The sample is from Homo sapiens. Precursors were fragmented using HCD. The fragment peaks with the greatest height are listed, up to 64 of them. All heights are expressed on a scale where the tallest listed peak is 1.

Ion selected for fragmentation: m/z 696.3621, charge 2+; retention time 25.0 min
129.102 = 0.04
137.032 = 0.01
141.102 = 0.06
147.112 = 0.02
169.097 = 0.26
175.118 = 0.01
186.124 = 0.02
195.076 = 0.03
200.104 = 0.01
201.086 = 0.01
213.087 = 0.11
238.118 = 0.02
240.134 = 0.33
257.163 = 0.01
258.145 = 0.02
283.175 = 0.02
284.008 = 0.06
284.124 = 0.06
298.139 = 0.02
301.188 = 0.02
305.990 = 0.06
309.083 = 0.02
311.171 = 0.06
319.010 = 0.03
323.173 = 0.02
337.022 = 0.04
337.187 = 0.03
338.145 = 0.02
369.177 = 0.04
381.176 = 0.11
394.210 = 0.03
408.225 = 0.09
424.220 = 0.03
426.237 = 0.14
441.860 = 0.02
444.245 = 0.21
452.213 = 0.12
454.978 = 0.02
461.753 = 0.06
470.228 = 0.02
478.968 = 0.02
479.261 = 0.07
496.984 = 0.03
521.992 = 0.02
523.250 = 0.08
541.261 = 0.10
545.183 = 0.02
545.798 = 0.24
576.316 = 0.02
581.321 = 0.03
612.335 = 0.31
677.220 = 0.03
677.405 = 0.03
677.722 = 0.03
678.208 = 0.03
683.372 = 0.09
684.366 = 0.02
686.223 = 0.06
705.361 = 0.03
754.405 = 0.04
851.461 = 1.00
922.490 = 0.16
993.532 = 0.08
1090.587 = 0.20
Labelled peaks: y_1 +K 147.112, y_4 +PAE 444.245, y_6 +AP 612.335, y_7 +A 683.372, y_8 +A 754.405, y_9 +P 851.461, y_9^2 426.237, y_10 +A 922.490, y_10^2 461.753, y_11 +A 993.532, y_12 +P 1090.587, y_12^2 545.798, y_13^2 +A 581.321, b_5 470.228, b_6 +A 541.261, y_1-H2O 129.102, y_2-H2O 258.145, b_2-H2O 213.087, b_3-H2O 284.124, b_4-H2O 381.176, b_5-H2O 452.213, b_6-H2O 523.250, AP-CO internal 141.102, AP internal 169.097, AE internal 201.086, APA internal 240.134, PAE internal 298.139, APAA internal 311.171, PAAP internal 337.187, PAAPA internal 408.225, PAAPAA internal 479.261
Peptide candidates:
  ETAPAAPAAAPPAEK - 99%
Calculated mass: 1390.7092 Da
Backbone bonds with an ion: 10 of 14
Protein match: Histone H1.2 (H1-2, P16403)
Protein's organism: Homo sapiens
Measured neutral mass: 1390.710 Da
Order taken from the database: E1-T2, A10-P11, P12-E14